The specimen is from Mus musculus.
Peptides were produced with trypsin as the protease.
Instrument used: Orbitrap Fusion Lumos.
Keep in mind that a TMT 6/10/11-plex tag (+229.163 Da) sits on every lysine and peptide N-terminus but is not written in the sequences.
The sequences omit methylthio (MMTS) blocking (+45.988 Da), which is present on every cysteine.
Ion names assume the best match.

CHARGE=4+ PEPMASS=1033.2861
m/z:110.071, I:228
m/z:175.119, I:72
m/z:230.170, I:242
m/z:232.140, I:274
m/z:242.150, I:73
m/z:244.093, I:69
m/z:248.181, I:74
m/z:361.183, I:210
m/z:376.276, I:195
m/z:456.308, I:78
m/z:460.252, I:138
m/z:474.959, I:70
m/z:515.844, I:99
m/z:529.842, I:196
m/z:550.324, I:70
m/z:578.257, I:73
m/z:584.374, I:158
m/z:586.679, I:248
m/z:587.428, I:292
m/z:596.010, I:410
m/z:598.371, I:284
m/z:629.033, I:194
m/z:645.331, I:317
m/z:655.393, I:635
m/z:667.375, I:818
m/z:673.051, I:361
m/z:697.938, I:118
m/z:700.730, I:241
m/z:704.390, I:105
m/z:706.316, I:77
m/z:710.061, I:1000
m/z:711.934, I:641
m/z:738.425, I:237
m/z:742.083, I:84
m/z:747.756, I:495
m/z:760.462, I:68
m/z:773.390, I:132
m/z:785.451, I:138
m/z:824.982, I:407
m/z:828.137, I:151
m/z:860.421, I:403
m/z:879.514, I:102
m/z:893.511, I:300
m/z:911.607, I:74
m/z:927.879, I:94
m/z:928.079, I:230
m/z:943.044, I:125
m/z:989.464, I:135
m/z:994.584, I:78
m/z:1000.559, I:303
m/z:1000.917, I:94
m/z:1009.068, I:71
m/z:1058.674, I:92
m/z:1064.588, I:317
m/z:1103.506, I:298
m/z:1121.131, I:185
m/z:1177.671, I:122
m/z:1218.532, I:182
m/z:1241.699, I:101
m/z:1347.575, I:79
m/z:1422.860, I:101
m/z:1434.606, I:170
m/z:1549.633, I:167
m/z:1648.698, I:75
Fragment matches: 175.12 -> y1 +R; 232.14 -> y2 +G; 361.18 -> y3 +E; 460.25 -> y4 +V; 645.33 -> y6 +GQ; 773.39 -> y7 +Q; 860.42 -> y8 +S; 989.46 -> y9 +E; 1103.51 -> y10 +N; 1218.53 -> y11 +D; 1347.58 -> y12 +E; 1434.61 -> y13 +S; 1549.63 -> y14 +D; 1648.70 -> y15 +V; 587.43 -> b1 +K; 911.61 -> b4 +PLN; 456.31 -> b4++; 1058.67 -> b5 +F; 529.84 -> b5++; 598.37 -> b6++ +H; 655.39 -> b7++ +N; 1422.86 -> b8 +L; 711.93 -> b8++; 474.96 -> b8+++; 760.46 -> b9++ +P; 824.98 -> b10++ +E; 550.32 -> b10+++; 893.51 -> b11++ +H; 596.01 -> b11+++; 943.04 -> b12++ +V; 629.03 -> b12+++; 1000.56 -> b13++ +D; 667.38 -> b13+++; 1064.59 -> b14++ +Q; 710.06 -> b14+++; 1121.13 -> b15++ +L; 747.76 -> b15+++; 1177.67 -> b16++ +L; 785.45 -> b16+++; 1241.70 -> b17++ +Q; 828.14 -> b17+++; 242.15 -> internal-QL; 244.09 -> internal-DQ; 578.26 -> internal-PEHVD; 706.32 -> internal-PEHVDQ; 110.07 -> immonium H; 230.17 -> whole tag
Peptide call: KPLNFHNLPEHVDQLLQVDSEDNESQGQVEGR
Confidence: probable
Modifications: only the fixed ones | Elemental formula: C172[13C]8H283N49[15N]2O60 | Theoretical neutral mass: 4129.0870 Da | Bond coverage: 28 of 31 | Protein match: E3 ubiquitin-protein ligase RNF123 (Rnf123, Q5XPI3) | Residues: 57-88 | Observed mass: 4129.115 Da